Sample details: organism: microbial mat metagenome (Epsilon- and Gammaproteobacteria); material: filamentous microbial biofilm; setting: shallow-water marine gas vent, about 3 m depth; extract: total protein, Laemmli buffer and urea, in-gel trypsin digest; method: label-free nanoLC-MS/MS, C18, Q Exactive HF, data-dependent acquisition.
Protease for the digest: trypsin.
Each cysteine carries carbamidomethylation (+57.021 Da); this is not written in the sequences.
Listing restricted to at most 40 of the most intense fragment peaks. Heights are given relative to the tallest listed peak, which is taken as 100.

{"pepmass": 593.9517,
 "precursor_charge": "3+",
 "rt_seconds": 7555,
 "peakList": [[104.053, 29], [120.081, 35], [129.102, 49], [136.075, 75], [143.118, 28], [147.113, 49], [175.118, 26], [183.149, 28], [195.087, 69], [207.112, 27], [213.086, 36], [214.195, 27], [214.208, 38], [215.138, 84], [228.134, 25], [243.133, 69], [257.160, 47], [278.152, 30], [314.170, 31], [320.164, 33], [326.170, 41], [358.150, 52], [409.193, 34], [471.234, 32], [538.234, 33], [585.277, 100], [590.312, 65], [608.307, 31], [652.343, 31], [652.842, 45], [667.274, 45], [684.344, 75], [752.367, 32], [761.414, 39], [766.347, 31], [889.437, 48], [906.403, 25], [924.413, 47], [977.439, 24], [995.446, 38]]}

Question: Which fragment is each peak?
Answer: imm(M) = 104.053, y1-H2O = 129.102, imm(Y) = 136.075, y1 = 147.113, b2 = 195.087, int. LN = 228.134, y2 = 278.152, b3 = 358.150, y3 = 409.193, b4 = 471.234, y4 = 538.234, b5 = 585.277, y5 = 667.274, b6 = 684.344, y6 = 766.347, y8-H2O = 906.403, y8 = 924.413, y9-H2O = 977.439, y9 = 995.446

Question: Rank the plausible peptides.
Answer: GHYLNVTAGTVEEMMK 99%